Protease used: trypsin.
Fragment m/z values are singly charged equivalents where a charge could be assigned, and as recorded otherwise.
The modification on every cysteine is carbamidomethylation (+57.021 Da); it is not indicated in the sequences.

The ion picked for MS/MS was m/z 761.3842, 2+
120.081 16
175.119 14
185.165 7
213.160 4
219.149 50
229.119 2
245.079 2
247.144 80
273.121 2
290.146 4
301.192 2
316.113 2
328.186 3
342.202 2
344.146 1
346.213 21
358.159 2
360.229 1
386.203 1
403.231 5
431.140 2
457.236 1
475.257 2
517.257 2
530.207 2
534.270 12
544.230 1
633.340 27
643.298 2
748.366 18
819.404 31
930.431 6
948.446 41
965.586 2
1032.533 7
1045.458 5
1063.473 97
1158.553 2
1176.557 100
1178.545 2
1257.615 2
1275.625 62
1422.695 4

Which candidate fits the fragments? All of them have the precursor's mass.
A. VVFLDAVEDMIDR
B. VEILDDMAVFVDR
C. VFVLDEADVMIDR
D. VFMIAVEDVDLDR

C = VFVLDEADVMIDR. Matched b and y ions by option: 9 for A, 5 for B, 14 for C and 6 for D.

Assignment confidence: 0.99
Peak assignments: [(175.12, "y1"), (290.15, "y2"), (403.23, "y3"), (534.27, "y4"), (633.34, "y5"), (748.37, "y6"), (819.40, "y7"), (948.45, "y8"), (1063.47, "y9"), (1176.56, "y10"), (1275.63, "y11"), (1422.70, "y12"), (247.14, "b2"), (346.21, "b3"), (273.12, "y2-NH3"), (386.20, "y3-NH3"), (930.43, "y8-H2O"), (1045.46, "y9-H2O"), (1158.55, "y10-H2O"), (1257.62, "y11-H2O"), (219.15, "a2"), (185.17, "int VL-CO"), (213.16, "int VL"), (229.12, "int LD"), (245.08, "int DE"), (316.11, "int DEA"), (328.19, "int VLD"), (358.16, "int LDE"), (360.23, "int FVL"), (431.14, "int DEAD"), (475.26, "int FVLD"), (120.08, "immonium F")]